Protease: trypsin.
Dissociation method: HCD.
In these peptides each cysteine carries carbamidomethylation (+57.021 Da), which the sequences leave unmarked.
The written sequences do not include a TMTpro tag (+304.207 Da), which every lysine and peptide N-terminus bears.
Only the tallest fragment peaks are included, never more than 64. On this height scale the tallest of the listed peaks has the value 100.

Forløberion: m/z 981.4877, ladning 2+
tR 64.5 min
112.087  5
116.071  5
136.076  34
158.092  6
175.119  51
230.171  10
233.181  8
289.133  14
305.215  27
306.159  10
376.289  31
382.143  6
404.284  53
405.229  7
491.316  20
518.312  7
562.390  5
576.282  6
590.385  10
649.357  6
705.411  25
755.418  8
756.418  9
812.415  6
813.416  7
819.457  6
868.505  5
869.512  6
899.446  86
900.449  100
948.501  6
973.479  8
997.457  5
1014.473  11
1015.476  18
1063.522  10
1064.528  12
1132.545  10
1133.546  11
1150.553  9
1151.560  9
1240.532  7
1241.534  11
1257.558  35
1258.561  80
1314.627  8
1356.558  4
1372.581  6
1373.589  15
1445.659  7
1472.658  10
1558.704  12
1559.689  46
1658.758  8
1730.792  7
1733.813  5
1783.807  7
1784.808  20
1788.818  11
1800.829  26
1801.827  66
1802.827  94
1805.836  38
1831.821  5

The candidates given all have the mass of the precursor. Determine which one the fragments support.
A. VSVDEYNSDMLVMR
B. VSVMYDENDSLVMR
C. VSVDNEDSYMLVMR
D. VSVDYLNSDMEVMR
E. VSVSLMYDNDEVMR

Option C.

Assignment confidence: 99%
Interpreted peaks:
y7 899.446
b1 404.284
y1 175.119
y10 1257.558
imm(Y) 136.076
a1 376.289
cleaved tag 305.215
b4 705.411
b2 491.316
y2-NH3 289.133
y13 1558.704
b7 13C 1064.528
y8 1014.473
b8-H2O 13C 1133.546
b3 590.385
b7 1063.522
y2 306.159
b8-H2O 1132.545
b8 13C 1151.560
b8 1150.553
y4 518.312
y10-NH3 1240.532
y3 405.229
y1-NH3 158.092
y5 649.357
b5 819.457
b6 948.501
y6 812.415
int. SYM 382.143
y11 1372.581
y8-NH3 997.457
imm(R-NH3) 112.087
a3 562.390